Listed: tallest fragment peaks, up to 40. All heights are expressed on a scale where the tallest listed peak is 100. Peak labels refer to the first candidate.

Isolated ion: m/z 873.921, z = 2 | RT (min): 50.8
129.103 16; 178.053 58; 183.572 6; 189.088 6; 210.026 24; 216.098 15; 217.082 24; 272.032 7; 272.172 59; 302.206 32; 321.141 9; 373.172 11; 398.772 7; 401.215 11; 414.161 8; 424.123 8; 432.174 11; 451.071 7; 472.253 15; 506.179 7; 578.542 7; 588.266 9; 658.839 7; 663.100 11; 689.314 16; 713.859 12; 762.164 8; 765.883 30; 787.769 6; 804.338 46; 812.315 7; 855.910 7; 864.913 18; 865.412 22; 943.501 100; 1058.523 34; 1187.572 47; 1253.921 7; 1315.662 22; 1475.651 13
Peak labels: 272.172 y2, 401.215 y3, 472.253 y4, 943.501 y8, 1058.523 y9, 1187.572 y10, 1315.662 y11, 765.883 y13(2+), 217.082 b2, 432.174 b4, 689.314 b6, 804.338 b7, 713.859 y12-17(2+), 414.161 b4-18, 189.088 a2, 864.913 prec-18(2+), 865.412 prec-17(2+), 216.098 internal SQ, 373.172 internal KED
Match: SESQKEDPFNIAEPR (prob. 99%)
Monoisotopic mass: 1745.8220 Da
Matched intensity: 66%
Backbone bonds with an ion: 8 of 14
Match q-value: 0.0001
Source protein: Zinc finger protein 281 (ZNF281, Q9Y2X9)
Position in protein: 618-632
Neutral mass: 1745.827 Da
Order not fixed by the main ion series: S1-E2, S3-Q4, P8-I11, P14-R15

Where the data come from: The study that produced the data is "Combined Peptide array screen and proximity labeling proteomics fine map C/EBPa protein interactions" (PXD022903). This one is from Homo sapiens. The sample: strain: NB4; material: cells; extract: neutravidin pulldown of biotinylated proteins; method: BioID, label-free DDA, Q Exactive HF-X. Digestion of the proteins employed trypsin. Fragmentation type: HCD.